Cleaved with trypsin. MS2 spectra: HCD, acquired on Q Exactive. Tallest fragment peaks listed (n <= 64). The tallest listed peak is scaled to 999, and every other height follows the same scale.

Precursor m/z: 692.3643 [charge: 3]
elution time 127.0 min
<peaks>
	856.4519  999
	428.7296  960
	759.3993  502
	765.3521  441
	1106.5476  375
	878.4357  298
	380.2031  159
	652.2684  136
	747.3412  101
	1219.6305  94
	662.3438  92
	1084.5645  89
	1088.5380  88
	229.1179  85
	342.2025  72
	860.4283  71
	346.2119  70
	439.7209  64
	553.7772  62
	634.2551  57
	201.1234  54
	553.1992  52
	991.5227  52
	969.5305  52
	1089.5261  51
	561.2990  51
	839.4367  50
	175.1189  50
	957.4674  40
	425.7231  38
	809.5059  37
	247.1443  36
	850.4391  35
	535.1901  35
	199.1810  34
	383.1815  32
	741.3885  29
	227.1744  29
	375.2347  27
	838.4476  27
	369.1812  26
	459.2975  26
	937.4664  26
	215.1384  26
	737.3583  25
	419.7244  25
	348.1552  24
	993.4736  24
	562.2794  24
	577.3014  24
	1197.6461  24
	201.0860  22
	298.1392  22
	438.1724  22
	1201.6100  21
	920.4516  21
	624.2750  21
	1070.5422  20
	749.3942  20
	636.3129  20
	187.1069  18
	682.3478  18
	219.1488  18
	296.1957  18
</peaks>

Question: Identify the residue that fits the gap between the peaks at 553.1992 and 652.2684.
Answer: The two peaks differ by 99.0692; this matches valine (V), residue mass 99.0684.

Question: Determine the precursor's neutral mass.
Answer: 2074.071 Da; that is (m/z − 1.00728) times 3.

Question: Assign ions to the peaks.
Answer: 175.1189 y1, 375.2347 y3, 561.2990 y5, 662.3438 y6, 759.3993 y7, 380.2031 y7++, 856.4519 y8, 428.7296 y8++, 969.5305 y9, 1084.5645 y10, 1197.6461 y11, 438.1724 b4, 553.1992 b5, 652.2684 b6, 765.3521 b7, 383.1815 b7++, 878.4357 b8, 439.7209 b8++, 991.5227 b9, 1106.5476 b10, 553.7772 b10++, 1219.6305 b11, 741.3885 y7-H2O, 838.4476 y8-H2O, 419.7244 y8-H2O++, 535.1901 b5-H2O, 634.2551 b6-H2O, 747.3412 b7-H2O, 860.4283 b8-H2O, 1088.5380 b10-H2O, 1089.5261 b10-NH3, 1201.6100 b11-H2O, 624.2750 a6, 737.3583 a7, 850.4391 a8, 199.1810 internal LI-CO, 201.1234 internal SI, 227.1744 internal LI, 229.1179 internal LD, 342.2025 internal ILD

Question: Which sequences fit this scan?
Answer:
* EGNHDVLILDLPPTGESIR [99%]

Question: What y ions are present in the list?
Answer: y1, y3, y5, y6, y7, y8, y9, y10 and y11.

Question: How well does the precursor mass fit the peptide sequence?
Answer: Theoretical m/z 692.3638; mass error +0.8 ppm.